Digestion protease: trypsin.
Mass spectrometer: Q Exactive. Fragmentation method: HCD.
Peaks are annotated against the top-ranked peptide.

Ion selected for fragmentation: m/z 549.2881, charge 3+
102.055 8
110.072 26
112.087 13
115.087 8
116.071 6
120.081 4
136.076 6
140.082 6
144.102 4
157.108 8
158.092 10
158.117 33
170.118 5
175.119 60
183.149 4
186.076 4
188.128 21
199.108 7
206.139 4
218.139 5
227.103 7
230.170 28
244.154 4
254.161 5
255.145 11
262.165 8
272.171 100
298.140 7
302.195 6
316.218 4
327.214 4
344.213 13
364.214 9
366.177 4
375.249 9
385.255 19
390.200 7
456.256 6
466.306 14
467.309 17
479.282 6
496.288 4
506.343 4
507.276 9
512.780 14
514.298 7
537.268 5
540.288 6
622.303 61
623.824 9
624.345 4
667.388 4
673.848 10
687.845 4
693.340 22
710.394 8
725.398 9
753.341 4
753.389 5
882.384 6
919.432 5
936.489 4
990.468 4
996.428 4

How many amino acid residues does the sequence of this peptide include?
12 residues long.

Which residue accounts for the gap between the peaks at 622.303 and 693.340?
Subtraction gives 71.037, which matches the residue mass of alanine (A) (71.037).

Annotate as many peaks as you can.
175.119 → y1
272.171 → y2
364.214 → y6 2+
512.780 → y9 2+
344.213 → b1
507.276 → b2
622.303 → b3
693.340 → b4
919.432 → b6
990.468 → b7
687.845 → b10 2+
157.108 → y1-H2O
158.092 → y1-NH3
254.161 → y2-H2O
255.145 → y2-NH3
540.288 → y4-NH3
710.394 → y6-NH3
936.489 → y8-NH3
316.218 → a1
479.282 → a2
199.108 → int PE-CO
227.103 → int PE
298.140 → int APE
327.214 → int AVR
456.256 → int EAVR
102.055 → imm E
112.087 → imm R-NH3
136.076 → imm Y
230.170 → cleaved tag

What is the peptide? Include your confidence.
(+229.16)-NYDAPEAVREPR (very strong)

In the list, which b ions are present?
b1, b2, b3, b4, b6, b7 and b10.

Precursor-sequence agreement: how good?
By calculation the m/z is 549.2880, which means an error of +0.1 ppm.